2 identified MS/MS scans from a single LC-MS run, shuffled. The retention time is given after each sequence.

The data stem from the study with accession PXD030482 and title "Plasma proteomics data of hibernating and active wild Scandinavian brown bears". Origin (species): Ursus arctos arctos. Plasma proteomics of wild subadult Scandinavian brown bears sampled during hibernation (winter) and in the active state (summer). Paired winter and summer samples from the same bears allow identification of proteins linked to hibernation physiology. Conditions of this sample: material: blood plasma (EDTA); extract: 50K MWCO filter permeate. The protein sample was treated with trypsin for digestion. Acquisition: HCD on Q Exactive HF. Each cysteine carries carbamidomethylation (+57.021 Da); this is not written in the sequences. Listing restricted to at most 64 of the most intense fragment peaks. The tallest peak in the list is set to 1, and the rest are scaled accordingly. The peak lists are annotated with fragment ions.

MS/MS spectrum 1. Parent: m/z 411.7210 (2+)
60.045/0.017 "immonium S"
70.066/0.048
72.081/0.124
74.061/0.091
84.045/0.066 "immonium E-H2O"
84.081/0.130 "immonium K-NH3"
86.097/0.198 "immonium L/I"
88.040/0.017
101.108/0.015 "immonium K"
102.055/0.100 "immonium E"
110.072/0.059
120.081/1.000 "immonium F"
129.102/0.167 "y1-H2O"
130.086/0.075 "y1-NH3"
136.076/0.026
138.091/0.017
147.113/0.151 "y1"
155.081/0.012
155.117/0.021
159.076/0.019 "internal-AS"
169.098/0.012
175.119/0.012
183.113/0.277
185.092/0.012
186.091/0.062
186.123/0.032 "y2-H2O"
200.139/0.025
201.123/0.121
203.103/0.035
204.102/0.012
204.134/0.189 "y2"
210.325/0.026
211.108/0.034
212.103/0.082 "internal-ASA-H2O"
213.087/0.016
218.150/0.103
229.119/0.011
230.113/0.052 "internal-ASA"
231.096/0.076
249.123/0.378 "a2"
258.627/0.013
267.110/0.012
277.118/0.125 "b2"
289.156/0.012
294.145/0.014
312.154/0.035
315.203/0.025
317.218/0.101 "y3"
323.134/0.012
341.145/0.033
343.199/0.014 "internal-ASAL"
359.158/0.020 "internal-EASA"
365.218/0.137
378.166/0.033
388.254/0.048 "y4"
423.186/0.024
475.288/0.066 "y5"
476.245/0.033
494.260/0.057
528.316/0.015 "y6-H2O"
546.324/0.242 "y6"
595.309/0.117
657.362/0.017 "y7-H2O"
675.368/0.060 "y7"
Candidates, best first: {"FEASALGK": "99%"}
Recorded at 21.9 min

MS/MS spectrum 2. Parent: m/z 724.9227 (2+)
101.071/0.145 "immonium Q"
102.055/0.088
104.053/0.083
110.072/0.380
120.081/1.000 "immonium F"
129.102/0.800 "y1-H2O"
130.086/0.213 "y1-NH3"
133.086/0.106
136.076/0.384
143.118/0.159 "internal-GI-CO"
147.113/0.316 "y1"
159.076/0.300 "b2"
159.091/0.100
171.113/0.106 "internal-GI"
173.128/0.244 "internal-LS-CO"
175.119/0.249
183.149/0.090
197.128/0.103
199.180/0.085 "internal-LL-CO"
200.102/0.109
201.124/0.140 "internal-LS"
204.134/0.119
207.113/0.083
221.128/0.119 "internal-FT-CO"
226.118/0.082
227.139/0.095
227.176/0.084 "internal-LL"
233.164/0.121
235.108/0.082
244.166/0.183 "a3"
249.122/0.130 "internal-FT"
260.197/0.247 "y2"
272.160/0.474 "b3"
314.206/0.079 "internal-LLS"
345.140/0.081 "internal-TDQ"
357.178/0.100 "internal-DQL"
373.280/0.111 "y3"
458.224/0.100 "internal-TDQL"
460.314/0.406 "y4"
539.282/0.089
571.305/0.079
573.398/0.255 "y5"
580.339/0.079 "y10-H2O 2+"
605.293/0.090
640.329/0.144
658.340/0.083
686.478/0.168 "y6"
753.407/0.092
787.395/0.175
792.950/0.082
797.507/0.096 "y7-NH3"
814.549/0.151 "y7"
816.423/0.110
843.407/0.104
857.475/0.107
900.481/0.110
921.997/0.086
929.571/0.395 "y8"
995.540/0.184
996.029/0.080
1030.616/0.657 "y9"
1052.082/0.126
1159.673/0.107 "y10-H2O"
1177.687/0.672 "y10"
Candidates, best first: {"TGIFTDQLLSILK": "99%"}
Recorded at 42.7 min